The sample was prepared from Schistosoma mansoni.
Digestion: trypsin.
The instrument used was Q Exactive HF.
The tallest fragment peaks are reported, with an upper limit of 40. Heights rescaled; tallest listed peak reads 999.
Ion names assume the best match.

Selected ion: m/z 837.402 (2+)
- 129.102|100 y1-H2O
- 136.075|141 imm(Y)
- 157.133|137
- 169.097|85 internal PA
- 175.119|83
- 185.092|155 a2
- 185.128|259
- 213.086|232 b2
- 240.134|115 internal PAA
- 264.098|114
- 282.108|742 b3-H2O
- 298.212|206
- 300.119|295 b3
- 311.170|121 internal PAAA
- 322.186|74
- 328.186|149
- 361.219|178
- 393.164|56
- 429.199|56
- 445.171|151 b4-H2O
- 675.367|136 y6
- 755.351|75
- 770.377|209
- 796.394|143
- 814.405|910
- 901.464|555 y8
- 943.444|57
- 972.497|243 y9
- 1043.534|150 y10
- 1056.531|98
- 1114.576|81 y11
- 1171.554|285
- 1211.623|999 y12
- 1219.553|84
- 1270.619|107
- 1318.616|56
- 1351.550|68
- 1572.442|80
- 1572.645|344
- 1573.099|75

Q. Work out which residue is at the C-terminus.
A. K, that is, lysine.

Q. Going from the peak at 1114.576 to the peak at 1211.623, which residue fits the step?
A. With a residue mass of 97.053, proline (P) matches the gap of 97.047.

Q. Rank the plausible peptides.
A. DPSYPAAAPESLNVDK
Posterior probability: 0.99

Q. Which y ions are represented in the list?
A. y6, y8, y9, y10, y11 and y12.

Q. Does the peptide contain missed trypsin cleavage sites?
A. None were missed.

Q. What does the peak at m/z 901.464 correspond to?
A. m/z 901.464 is y8: the last 8 residues (PESLNVDK), charge 1+.

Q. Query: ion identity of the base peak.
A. The identity of the m/z 1211.623 peak is y12: the last 12 residues (PAAAPESLNVDK), charge 1+.